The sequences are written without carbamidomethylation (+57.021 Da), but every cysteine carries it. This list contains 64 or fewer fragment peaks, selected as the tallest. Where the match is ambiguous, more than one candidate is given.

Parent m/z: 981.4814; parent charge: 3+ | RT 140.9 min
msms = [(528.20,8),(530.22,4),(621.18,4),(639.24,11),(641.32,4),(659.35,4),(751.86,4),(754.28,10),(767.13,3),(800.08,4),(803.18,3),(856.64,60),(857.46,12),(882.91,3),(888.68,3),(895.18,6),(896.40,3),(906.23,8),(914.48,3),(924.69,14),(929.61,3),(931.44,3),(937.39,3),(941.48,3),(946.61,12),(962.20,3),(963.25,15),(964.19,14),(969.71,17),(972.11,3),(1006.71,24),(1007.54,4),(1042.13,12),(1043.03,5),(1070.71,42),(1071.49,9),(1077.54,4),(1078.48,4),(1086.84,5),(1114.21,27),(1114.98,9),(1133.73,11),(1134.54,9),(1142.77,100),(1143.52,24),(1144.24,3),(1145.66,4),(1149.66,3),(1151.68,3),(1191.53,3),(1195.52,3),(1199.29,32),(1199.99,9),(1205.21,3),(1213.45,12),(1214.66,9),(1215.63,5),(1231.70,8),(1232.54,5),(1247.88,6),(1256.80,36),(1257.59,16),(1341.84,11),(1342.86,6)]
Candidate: EMGLDLGSGASNVPINFTKDEINMYVK (99%)
Elemental formula: C128H204N32O43S2
Calculated monoisotopic mass: 2941.4201 Da
Precursor error: +0.8 ppm
Matched intensity: 59%
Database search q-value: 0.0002
Source protein: glycerol-3-phosphate dehydrogenase (CGI_10005907, K1PW39)
Organism: Magallana gigas
Precursor neutral mass: 2941.422 Da
Fragment assignments:
528.20,b5-H2O
641.32,b6-H2O
659.35,b6
856.64,y14++
906.23,y15++
931.44,b10
963.25,y16++
1006.71,y17++
1042.13,y18++
1070.71,y19++
1114.21,y20++
1133.73,y21-H2O++
1142.77,y21++
1199.29,y22++
1213.45,b13-H2O
1231.70,b13
1232.54,b13 iso1
1256.80,y23++
1341.84,y25++

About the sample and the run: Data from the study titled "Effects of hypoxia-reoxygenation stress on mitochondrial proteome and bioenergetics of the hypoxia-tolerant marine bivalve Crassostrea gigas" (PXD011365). Sampled organism(s): Magallana gigas. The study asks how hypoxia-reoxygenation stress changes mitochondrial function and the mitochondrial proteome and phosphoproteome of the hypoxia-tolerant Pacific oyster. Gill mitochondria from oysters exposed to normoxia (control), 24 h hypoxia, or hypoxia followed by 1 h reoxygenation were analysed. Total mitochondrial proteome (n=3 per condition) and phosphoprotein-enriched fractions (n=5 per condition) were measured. Sample conditions: material: gill mitochondria; extract: phosphoprotein-enriched mitochondrial proteins. For digestion, trypsin was used. The spectra were recorded with CID fragmentation. Low-resolution MS/MS; allow 0.5 m/z on fragment masses.